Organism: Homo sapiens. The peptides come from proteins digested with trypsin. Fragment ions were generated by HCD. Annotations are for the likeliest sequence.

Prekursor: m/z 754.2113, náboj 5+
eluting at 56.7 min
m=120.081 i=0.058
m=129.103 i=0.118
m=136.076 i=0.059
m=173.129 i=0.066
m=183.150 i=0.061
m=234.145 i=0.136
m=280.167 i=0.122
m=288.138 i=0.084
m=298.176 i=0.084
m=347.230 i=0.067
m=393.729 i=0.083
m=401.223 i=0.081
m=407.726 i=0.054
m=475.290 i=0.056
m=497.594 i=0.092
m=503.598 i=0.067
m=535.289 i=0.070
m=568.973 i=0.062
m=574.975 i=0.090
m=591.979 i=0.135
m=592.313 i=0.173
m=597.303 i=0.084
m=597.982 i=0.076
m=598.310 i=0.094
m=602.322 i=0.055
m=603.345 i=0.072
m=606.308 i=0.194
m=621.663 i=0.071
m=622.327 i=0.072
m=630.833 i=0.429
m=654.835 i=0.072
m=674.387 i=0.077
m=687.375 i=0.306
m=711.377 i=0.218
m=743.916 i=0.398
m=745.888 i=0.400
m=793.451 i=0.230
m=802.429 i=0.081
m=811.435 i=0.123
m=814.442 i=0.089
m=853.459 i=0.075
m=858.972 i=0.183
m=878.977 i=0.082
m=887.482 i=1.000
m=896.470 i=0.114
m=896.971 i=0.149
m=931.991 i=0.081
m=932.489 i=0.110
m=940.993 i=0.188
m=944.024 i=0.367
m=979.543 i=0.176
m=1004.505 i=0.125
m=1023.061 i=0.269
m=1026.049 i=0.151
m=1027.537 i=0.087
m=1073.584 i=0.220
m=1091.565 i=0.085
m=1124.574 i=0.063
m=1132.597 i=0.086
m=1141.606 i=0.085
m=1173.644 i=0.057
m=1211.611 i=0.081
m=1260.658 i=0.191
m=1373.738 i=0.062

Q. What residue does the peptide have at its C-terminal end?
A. K = lysine.

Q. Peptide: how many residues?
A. Peptide length = 35 residues.

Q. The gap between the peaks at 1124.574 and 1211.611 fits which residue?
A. With a residue mass of 87.032, serine (S) matches the gap of 87.037.

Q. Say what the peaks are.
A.
887.482,y17²⁺
630.833,y12²⁺
745.888,b13-H2O²⁺
743.916,y14²⁺
944.024,y18²⁺
687.375,y13²⁺
1023.061,y20²⁺
793.451,y15²⁺
1073.584,y21²⁺
711.377,b12²⁺
606.308,b10²⁺
1260.658,y12
940.993,b17²⁺
858.972,y16²⁺
979.543,y19²⁺
1026.049,b19²⁺
896.971,b16-H2O²⁺ M+1
234.145,y2
1004.505,y9
811.435,b14²⁺
280.167,int. SPI-H2O
129.103,y1-H2O
896.470,b16-H2O²⁺
932.489,b17-NH3²⁺
574.975,b15³⁺
814.442,b7
1132.597,y10
1091.565,b20²⁺
298.176,int. SPI
288.138,int. GMV
597.303,b10-H2O²⁺
878.977,y17-NH3²⁺
401.223,int. LGMV
802.429,b14-H2O²⁺
931.991,b17-H2O²⁺
1211.611,b10
674.387,y6
654.835,b11²⁺
603.345,y5
347.230,y3
503.598,b13³⁺
1124.574,b9
1373.738,y13
136.076,imm(Y)
120.081,imm(F)
1173.644,y23²⁺
475.290,y4
602.322,y11²⁺
407.726,b7²⁺

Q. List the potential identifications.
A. KSKENNIFYSPISITSALGMVLLGAKDNTAQQISK
Certainty: near certain
Not ruled out: n/a

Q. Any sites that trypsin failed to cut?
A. Yes, 3; the enzyme did not cut after K1, K3 and K26.